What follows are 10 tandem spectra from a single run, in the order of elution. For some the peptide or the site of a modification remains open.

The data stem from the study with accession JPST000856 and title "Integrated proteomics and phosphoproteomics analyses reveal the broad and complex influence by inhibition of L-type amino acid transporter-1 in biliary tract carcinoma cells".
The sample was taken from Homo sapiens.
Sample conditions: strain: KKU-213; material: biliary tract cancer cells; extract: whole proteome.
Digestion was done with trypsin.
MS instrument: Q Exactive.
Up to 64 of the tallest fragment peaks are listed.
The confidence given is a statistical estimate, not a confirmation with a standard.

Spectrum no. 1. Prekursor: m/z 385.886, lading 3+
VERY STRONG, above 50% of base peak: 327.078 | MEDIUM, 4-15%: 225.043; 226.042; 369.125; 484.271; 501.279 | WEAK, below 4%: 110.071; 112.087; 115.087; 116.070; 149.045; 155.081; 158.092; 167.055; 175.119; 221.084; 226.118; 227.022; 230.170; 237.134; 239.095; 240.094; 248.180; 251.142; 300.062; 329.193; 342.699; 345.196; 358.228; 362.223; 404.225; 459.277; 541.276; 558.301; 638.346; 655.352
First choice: [TMT6plex]-N[Deamidated]RPGPQTR
Reliability: 90%
Molecular formula: C45[13C]4H83N16[15N]O15; Backbone bonds with an ion: 6 of 7; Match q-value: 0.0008; Protein match: Protein arginine N-methyltransferase 5 (PRMT5, O14744)
Peak identities:
112.087	immonium R-NH3
158.092	y1-NH3+
175.119	y1+
230.170	intact tag
251.142	y4++
345.196	b1+
404.225	y3+
484.271	b2-NH3+
501.279	y4+
541.276	y5-NH3+
558.301	y5+
638.346	b4-NH3+
655.352	y6+

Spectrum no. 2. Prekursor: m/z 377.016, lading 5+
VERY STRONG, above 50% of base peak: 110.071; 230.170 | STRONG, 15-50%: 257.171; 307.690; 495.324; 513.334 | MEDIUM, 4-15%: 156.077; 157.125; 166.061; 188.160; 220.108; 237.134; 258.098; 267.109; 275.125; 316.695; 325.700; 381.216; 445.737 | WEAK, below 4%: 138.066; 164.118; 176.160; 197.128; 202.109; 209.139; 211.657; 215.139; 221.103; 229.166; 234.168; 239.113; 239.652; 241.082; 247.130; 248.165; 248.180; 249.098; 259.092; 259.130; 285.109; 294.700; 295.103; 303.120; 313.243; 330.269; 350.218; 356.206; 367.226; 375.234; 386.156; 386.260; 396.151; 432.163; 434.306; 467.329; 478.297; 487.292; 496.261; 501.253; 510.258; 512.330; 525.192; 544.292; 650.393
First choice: K[TMT6plex]HHEEEIVHHK[TMT6plex]
Reliability: 85%
Other possibilities: [TMT6plex]-KHHEEEIVHHK[TMT6plex] (10%)
Molecular formula: C78[13C]8H135N23[15N]2O22; Backbone bonds with an ion: 8 of 10; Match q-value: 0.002; Protein match: ATPase inhibitor, mitochondrial (ATP5IF1, Q9UII2)
Peak identities, assuming the first:
110.071	immonium H
209.139	int VH-CO
230.170	intact tag
237.134	int VH
239.113	int HE-CO
239.652	b2-NH3++
241.082	int EE-H2O
247.130	int HH-CO
248.165	b2++
249.098	int HE-H2O
257.171	y2++
259.092	int EE
267.109	int HE
275.125	int HH
307.690	b3-H2O++
316.695	b3++
325.700	y3++
330.269	a1+
350.218	int IVH
375.234	y4++
381.216	b4++
396.151	int HEE
445.737	b5++
467.329	a2+
478.297	b2-NH3+
487.292	y6-H2O++
495.324	b2+
501.253	b6-H2O++
510.258	b6++
513.334	y2+
525.192	int HEEE
650.393	y3+

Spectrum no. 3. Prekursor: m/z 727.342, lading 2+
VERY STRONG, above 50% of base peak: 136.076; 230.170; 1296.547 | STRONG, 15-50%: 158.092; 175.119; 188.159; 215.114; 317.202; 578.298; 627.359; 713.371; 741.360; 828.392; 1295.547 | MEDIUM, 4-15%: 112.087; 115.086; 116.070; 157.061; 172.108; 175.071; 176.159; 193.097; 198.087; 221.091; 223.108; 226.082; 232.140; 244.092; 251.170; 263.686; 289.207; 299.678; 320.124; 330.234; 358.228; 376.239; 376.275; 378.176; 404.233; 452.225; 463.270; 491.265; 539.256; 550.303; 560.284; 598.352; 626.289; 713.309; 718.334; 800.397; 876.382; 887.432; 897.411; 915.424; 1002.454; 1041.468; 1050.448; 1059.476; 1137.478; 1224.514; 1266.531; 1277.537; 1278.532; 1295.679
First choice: [TMT6plex]-SSSSYSSSGYGR
Reliability: 99%
Molecular formula: C57[13C]4H93N16[15N]O24; Backbone bonds with an ion: 11 of 11; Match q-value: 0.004; Protein match: Plectin (PLEC, Q15149); Cleavage: one end was not made by the enzyme
Peak identities:
112.087	immonium R-NH3
136.076	immonium Y
157.061	int SS-H2O
158.092	y1-NH3+
175.071	int SS
175.119	y1+
193.097	int GY-CO
215.114	y2-NH3+
221.091	int GY
230.170	intact tag
232.140	y2+
289.207	a1+
317.202	b1+
376.239	a2+
378.176	y3-NH3+
404.233	b2+
452.225	y4+
463.270	a3+
491.265	b3+
539.256	y5+
550.303	a4+
560.284	b4-H2O+
578.298	b4+
626.289	y6+
718.334	parent-H2O++
741.360	b5+
800.397	a6+
828.392	b6+
876.382	y8+
887.432	a7+
897.411	b7-H2O+
915.424	b7+
1002.454	b8+
1041.468	b9-H2O+
1050.448	y10+
1059.476	b9+
1137.478	y11+

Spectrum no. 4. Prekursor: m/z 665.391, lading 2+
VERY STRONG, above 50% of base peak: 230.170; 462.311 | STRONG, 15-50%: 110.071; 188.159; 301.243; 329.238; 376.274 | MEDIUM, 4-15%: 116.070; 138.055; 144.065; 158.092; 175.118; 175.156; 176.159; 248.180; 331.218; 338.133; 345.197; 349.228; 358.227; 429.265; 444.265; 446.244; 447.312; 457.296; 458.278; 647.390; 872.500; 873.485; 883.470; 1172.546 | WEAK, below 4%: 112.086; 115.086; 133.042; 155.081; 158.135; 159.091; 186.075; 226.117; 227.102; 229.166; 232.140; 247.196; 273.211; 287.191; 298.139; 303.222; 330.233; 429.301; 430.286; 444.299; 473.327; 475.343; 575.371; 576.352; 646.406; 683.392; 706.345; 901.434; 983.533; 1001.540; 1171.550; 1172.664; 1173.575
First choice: [TMT6plex]-VQPEAQ[Deamidated]AK[TMT6plex]
Reliability: 95%
Molecular formula: C53[13C]8H102N12[15N]2O18; Backbone bonds with an ion: 6 of 7; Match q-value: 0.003; Protein match: Proteasome activator complex subunit 1 (PSME1, Q06323)
Peak identities:
230.170	intact tag
298.139	int PEA
301.243	a1+
329.238	b1+
376.274	y1+
429.301	a2+
430.286	y2-NH3+
447.312	y2+
457.296	b2+
576.352	y3+
647.390	y4+
683.392	b4+
873.485	y6+
883.470	b6+
983.533	y7-H2O+
1001.540	y7+

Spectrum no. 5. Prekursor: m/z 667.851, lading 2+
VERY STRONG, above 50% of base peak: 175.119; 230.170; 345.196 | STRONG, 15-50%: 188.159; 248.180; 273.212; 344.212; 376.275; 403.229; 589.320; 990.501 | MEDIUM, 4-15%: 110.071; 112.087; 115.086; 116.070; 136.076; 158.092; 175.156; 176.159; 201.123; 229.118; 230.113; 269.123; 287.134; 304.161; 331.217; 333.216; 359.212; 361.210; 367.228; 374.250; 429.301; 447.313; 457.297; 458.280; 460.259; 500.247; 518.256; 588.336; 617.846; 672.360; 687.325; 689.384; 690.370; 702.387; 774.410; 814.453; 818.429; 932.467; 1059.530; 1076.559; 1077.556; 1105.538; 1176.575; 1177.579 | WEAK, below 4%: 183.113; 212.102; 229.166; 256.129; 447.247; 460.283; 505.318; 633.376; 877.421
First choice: [TMT6plex]-N[Deamidated]IMTQNVER
Reliability: 99%
Molecular formula: C52[13C]4H96N15[15N]O19S; Backbone bonds with an ion: 8 of 8; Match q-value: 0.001; Protein match: Vesicle-associated membrane protein 8 (VAMP8, Q9BV40)
Peak identities:
112.087	immonium R-NH3
158.092	y1-NH3+
175.119	y1+
230.170	intact tag
287.134	y2-NH3+
304.161	y2+
345.196	b1+
403.229	y3+
458.280	b2+
500.247	y4-NH3+
589.320	b3+
672.360	b4-H2O+
690.370	b4+
818.429	b5+
877.421	y7+
932.467	b6+
990.501	y8+

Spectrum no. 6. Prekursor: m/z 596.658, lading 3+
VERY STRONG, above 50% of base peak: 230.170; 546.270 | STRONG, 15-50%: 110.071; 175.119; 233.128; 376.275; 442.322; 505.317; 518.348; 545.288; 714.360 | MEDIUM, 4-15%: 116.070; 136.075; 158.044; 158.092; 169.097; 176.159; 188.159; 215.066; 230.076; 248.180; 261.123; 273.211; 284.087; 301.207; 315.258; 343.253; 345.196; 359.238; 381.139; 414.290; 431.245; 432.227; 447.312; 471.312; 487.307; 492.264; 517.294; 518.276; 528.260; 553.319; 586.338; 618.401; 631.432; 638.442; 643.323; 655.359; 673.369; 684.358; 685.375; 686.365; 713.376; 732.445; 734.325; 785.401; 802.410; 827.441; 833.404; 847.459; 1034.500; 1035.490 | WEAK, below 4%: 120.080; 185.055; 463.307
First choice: [TMT6plex]-N[Deamidated]SNPALNDNLEK[TMT6plex]
Reliability: 98%
Molecular formula: C70[13C]8H128N18[15N]2O27; Backbone bonds with an ion: 10 of 11; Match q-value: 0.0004; Protein match: Chloride intracellular channel protein 1 (CLIC1, O00299)
Peak identities:
230.170	intact tag
345.196	b1+
376.275	y1+
432.227	b2+
487.307	y2-H2O+
505.317	y2+
518.276	a3+
528.260	b3-H2O+
546.270	b3+
618.401	y3+
643.323	b4+
686.365	a5+
713.376	y11-H2O++
714.360	b5+
732.445	y4+
827.441	b6+

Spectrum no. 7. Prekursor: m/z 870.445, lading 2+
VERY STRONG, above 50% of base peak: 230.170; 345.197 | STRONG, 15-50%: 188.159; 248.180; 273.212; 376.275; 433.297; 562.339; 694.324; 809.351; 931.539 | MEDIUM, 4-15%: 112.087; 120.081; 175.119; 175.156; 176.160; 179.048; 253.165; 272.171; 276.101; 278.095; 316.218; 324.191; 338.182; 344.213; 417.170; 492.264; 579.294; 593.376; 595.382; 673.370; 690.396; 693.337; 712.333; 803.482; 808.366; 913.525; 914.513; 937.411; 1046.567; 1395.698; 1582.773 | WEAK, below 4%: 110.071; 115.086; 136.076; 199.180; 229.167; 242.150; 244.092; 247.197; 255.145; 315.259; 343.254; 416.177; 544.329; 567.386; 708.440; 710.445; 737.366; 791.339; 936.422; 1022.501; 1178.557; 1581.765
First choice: [TMT6plex]-N[Deamidated]FSDN[Deamidated]QLQEGK[TMT6plex]
Reliability: 99%
Molecular formula: C69[13C]8H120N16[15N]2O27; Backbone bonds with an ion: 10 of 10; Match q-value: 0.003; Protein match: Transgelin-2 (TAGLN2, P37802)
Peak identities:
120.081	immonium F
230.170	intact tag
242.150	int QL
244.092	int N[Deamidated]Q
345.197	b1+
376.275	y1+
433.297	y2+
492.264	b2+
544.329	y3-H2O+
562.339	y3+
579.294	b3+
673.370	y4-NH3+
690.396	y4+
694.324	b4+
791.339	b5-H2O+
803.482	y5+
809.351	b5+
913.525	y6-H2O+
914.513	y6-NH3+
931.539	y6+
937.411	b6+
1046.567	y7+
1178.557	b8+
1395.698	y10+

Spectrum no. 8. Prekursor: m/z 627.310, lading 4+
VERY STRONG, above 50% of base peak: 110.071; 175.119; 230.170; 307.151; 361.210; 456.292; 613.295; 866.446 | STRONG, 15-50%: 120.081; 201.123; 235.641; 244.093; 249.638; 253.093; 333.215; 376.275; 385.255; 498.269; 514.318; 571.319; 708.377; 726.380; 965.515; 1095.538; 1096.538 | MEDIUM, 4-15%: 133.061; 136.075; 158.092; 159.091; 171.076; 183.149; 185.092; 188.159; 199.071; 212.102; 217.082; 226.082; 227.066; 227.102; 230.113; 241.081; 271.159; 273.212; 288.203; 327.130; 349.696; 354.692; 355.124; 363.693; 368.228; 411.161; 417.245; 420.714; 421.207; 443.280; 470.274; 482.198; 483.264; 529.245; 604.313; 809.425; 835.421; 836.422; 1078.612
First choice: [TMT6plex]-MHDLN[Deamidated]TDQENLVGTHDAPIR
Reliability: 75%
Other possibilities: [TMT6plex]-MHDLNTDQEN[Deamidated]LVGTHDAPIR (15%)
Protein match: Mitotic checkpoint protein BUB3 (BUB3, O43684)
Peak identities, assuming the first:
110.071	immonium H
158.092	y1-NH3+
175.119	y1+
199.071	int N[Deamidated]T-H2O
217.082	int N[Deamidated]T
230.170	intact tag
244.093	int DQ
249.638	b2++
253.093	int HD
288.203	y2+
307.151	b3++
333.215	a1+
354.692	y6++
361.210	b1+
363.693	b4++
368.228	y3-NH3+
385.255	y3+
411.161	int GTHD
421.207	b5++
456.292	y4+
470.274	a2+
483.264	y9++
498.269	b2+
529.245	b7++
571.319	y5+
613.295	b3+
708.377	y6+
726.380	b4+
809.425	y7+
866.446	y8+
965.515	y9+

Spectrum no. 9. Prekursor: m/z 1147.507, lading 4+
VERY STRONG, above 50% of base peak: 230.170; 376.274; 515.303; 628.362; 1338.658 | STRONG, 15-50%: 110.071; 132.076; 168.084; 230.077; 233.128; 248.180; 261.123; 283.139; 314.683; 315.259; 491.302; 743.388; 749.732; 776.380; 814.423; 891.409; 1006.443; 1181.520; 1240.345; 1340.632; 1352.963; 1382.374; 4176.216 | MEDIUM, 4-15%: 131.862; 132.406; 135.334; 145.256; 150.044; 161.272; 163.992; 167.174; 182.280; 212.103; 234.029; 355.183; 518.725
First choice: [TMT6plex]-IGDTC[Carbamidomethyl]DN[Deamidated]NQDIDEDGHQNNLDNC[Carbamidomethyl]PYVPNANQADHDK[TMT6plex] with an M+2 precursor
Reliability: 65%
Other possibilities: [TMT6plex]-IGDTC[Carbamidomethyl]DNNQDIDEDGHQNNLDNC[Carbamidomethyl]PYVPNANQADHDK[TMT6plex] with an M+3 precursor (5%)
Peak identities, assuming the first:
110.071	immonium H
212.103	int PN
230.077	int N[Deamidated]N
230.170	intact tag
233.128	int PY-CO
261.123	int PY
283.139	int PNA
314.683	y3++
315.259	a1+
376.274	y1+
491.302	y2+
515.303	b3+
628.362	y3+
743.388	y4+
776.380	b5+
814.423	y5+
891.409	b6+
1006.443	b7+
1338.658	y10+

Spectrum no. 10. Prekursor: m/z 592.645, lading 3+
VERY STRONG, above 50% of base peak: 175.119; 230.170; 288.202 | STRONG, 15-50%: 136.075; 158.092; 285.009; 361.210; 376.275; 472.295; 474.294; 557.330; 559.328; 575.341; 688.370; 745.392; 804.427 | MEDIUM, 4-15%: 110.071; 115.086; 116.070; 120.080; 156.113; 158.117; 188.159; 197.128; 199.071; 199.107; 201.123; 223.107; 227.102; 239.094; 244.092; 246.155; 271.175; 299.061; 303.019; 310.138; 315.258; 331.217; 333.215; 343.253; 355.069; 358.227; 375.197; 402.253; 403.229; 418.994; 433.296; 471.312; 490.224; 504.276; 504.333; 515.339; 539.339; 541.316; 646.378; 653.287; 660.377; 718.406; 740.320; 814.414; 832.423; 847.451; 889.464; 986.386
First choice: [TMT6plex]-LESEGSPETLTN[Deamidated]LR
Reliability: 99%
Molecular formula: C72[13C]4H127N18[15N]O29; Backbone bonds with an ion: 12 of 13; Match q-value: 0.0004; Protein match: Very-long-chain (3R)-3-hydroxyacyl-CoA dehydratase 3 (HACD3, Q9P035)
Peak identities:
158.092	y1-NH3+
175.119	y1+
230.170	intact tag
271.175	y2-NH3+
288.202	y2+
315.258	a1+
343.253	b1+
403.229	y3+
472.295	b2+
504.276	y4+
541.316	b3-H2O+
559.328	b3+
660.377	a4+
688.370	b4+
718.406	y6+
745.392	b5+
804.427	a6+
814.414	b6-H2O+
832.423	b6+
847.451	y7+